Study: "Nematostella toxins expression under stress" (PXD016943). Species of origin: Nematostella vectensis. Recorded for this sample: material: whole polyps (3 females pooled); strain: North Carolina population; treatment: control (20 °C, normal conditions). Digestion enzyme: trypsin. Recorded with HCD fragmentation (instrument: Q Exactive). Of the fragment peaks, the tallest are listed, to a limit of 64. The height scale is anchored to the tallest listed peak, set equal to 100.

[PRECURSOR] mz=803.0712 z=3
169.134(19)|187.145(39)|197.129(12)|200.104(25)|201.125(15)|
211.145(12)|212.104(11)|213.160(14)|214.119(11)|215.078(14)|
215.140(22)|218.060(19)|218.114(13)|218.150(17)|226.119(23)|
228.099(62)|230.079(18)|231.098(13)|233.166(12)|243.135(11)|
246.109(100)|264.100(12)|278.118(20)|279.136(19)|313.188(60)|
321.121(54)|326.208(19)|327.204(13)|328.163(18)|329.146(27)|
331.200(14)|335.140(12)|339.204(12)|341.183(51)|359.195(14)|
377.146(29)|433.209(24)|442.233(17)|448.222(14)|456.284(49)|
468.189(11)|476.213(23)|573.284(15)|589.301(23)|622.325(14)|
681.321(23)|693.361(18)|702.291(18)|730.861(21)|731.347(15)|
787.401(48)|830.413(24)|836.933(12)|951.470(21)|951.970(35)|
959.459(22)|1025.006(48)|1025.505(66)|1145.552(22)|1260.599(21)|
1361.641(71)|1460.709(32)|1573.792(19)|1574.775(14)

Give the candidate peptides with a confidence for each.
SGTIFDNVLVTDSVEHAEQFAK
Reliability: 0.99

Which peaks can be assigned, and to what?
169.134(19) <n/a>|187.145(39) <TI-28 internal>|197.129(12) <TI-18 internal>|200.104(25) <n/a>|201.125(15) <y_2-17>|
211.145(12) <n/a>|212.104(11) <n/a>|213.160(14) <VL internal>|214.119(11) <NV internal>|215.078(14) <n/a>|
215.140(22) <TI internal>|218.060(19) <n/a>|218.114(13) <a_3>|218.150(17) <y_2>|226.119(23) <n/a>|
228.099(62) <b_3-18>|230.079(18) <DN internal>|231.098(13) <n/a>|233.166(12) <n/a>|243.135(11) <n/a>|
246.109(100) <b_3>|264.100(12) <n/a>|278.118(20) <n/a>|279.136(19) <n/a>|313.188(60) <n/a>|
321.121(54) <n/a>|326.208(19) <n/a>|327.204(13) <NVL internal>|328.163(18) <n/a>|329.146(27) <DNV internal>|
331.200(14) <a_4>|335.140(12) <n/a>|339.204(12) <n/a>|341.183(51) <b_4-18>|359.195(14) <b_4>|
377.146(29) <FDN internal>|433.209(24) <n/a>|442.233(17) <DNVL internal>|448.222(14) <n/a>|456.284(49) <n/a>|
468.189(11) <n/a>|476.213(23) <FDNV internal>|573.284(15) <y_10(2+)>|589.301(23) <n/a>|622.325(14) <y_5>|
681.321(23) <y_12(2+)>|693.361(18) <y_6>|702.291(18) <n/a>|730.861(21) <y_13(2+)>|731.347(15) <n/a>|
787.401(48) <y_14(2+)>|830.413(24) <y_7>|836.933(12) <y_15(2+)>|951.470(21) <y_17(2+)>|951.970(35) <y_17(2+) iso1>|
959.459(22) <y_8>|1025.006(48) <y_18(2+)>|1025.505(66) <y_18(2+) iso1>|1145.552(22) <y_10>|1260.599(21) <y_11>|
1361.641(71) <y_12>|1460.709(32) <y_13>|1573.792(19) <y_14>|1574.775(14) <n/a>